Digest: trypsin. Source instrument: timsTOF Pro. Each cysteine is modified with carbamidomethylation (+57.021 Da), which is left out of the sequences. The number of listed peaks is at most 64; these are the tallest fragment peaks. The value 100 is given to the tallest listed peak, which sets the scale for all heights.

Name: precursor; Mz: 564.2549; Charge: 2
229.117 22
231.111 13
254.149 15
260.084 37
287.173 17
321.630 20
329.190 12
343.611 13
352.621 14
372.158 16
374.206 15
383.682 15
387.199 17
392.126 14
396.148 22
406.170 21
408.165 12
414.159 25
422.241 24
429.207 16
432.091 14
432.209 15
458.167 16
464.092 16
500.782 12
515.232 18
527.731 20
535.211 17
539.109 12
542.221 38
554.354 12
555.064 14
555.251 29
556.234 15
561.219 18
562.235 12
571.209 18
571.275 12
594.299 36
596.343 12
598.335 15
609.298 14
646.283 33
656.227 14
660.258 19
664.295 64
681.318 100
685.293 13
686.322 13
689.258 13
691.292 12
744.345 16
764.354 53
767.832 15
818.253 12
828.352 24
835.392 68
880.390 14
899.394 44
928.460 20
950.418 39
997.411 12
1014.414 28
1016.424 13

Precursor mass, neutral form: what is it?
1126.495 Da, the result of (m/z minus 1.00728) times 2.

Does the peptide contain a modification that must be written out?
Yes. On the peptide: oxidation on M4.

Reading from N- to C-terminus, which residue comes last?
Lysine (K).

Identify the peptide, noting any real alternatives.
1. LDAM[+15.9949]SGDFQK	confident

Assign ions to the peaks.
b2 at 229.117 | int. SGD at 260.084 | y7-NH3++ at 406.170 | y3 at 422.241 | prec-H2O++ at 555.251 | y6-NH3 at 664.295 | y6 at 681.318 | y7-CH4SO at 764.354 | y7 at 828.352 | y8-CH4SO at 835.392 | y8 at 899.394 | y9-CH4SO at 950.418 | y9 at 1014.414

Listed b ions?
b2.